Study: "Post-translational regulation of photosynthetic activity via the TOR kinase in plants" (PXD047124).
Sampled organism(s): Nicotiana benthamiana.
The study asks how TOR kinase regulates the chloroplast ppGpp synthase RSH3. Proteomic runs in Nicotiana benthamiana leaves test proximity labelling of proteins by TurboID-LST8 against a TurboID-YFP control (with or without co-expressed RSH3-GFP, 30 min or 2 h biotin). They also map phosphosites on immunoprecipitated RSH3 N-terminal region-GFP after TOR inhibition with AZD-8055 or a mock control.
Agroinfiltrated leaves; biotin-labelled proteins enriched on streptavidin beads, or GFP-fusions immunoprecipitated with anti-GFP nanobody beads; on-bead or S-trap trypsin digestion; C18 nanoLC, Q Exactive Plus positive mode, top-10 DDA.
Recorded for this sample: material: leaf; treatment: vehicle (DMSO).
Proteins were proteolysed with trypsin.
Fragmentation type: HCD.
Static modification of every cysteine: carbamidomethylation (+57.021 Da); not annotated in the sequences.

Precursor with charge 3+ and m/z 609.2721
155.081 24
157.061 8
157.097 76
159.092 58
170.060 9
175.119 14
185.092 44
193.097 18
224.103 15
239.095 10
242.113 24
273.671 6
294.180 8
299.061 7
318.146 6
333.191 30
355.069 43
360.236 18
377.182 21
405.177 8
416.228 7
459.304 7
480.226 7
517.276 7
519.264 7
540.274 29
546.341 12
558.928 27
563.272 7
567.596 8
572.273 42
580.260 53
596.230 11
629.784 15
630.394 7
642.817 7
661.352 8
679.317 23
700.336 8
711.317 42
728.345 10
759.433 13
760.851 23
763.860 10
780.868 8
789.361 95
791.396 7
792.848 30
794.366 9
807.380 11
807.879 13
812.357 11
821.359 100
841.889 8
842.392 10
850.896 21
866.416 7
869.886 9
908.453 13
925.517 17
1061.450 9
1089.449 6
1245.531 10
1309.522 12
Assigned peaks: {"155.081": "internal PG", "157.097": "a_2", "159.092": "imm(W)", "185.092": "b_2", "224.103": "b_3-H2O", "242.113": "b_3", "318.146": "internal PGY", "333.191": "y_2", "377.182": "a_4", "405.177": "b_4", "416.228": "y_3-CH4SO", "480.226": "y_3", "517.276": "y_4-CH4SO", "540.274": "y_8-CH4SO²⁺", "563.272": "internal GRYW", "572.273": "y_8²⁺", "580.260": "y_13³⁺", "596.230": "internal PGYYD", "629.784": "y_9²⁺", "679.317": "y_10-CH4SO²⁺", "711.317": "y_10²⁺", "760.851": "y_11-CH4SO²⁺", "789.361": "y_12-CH4SO²⁺", "792.848": "y_11²⁺", "812.357": "y_12-H2O²⁺", "821.359": "y_12²⁺", "866.416": "y_6-CH4SO", "869.886": "y_13²⁺", "1245.531": "b_10"}
Call: SPGYYDGRYWTM(+15.99)WK
Confidence: 99%
Calculated monoisotopic mass: 1824.7930 Da
Explained intensity: 67%
Precursor neutral mass: 1824.794 Da
Residues whose order the peaks leave open: G7-W10, W13-K14